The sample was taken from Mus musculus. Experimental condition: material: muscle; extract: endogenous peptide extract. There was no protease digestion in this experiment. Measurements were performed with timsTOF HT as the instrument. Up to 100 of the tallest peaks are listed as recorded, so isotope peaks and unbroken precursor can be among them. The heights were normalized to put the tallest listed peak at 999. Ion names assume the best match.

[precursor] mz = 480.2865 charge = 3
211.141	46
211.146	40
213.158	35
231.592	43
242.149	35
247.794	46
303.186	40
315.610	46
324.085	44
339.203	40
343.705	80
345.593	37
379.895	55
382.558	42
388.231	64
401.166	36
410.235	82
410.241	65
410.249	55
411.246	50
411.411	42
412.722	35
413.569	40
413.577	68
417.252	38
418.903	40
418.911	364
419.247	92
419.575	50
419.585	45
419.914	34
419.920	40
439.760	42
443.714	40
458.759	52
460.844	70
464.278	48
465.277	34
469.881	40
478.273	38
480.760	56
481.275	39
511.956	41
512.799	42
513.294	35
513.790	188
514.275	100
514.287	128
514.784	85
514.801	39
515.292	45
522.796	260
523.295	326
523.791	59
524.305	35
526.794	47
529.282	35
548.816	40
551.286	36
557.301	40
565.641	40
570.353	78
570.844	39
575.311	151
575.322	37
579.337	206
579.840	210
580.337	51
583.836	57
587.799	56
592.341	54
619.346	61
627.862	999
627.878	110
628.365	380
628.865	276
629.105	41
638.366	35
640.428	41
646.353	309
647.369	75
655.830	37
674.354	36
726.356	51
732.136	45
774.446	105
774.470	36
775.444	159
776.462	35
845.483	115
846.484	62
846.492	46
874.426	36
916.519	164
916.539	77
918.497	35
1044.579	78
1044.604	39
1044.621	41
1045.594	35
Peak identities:
575.31 → y5
646.35 → y6
774.45 → y7
845.48 → y8
916.52 → y9
458.76 → y9(2+)
1044.58 → y10
522.80 → y10(2+)
579.34 → y11(2+)
627.86 → y12(2+)
418.91 → y12(3+)
557.30 → y5-18
513.79 → y10-18(2+)
514.28 → y10-17(2+)
619.35 → y12-17(2+)
776.46 → b8-17
339.20 → int. PIQ
410.24 → int. PIQA
481.28 → int. PIQAA
419.25 → y12(3+)+i
419.59 → y12(3+)+2i
419.92 → y12(3+)+3i
514.29 → y10-18(2+)+i
514.78 → y10-18(2+)+2i
523.30 → y10(2+)+i
579.84 → y11(2+)+i
580.34 → y11(2+)+2i
628.37 → y12(2+)+i
628.87 → y12(2+)+2i
846.48 → y8+i
846.49 → y8+i
Top candidate: AIPIQAAKASREIA
Confidence in the match: 0.99
Mods: none
Calculated mass: 1437.8304 Da
Explained intensity: 60%
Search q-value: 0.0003
Neutral mass: 1437.838 Da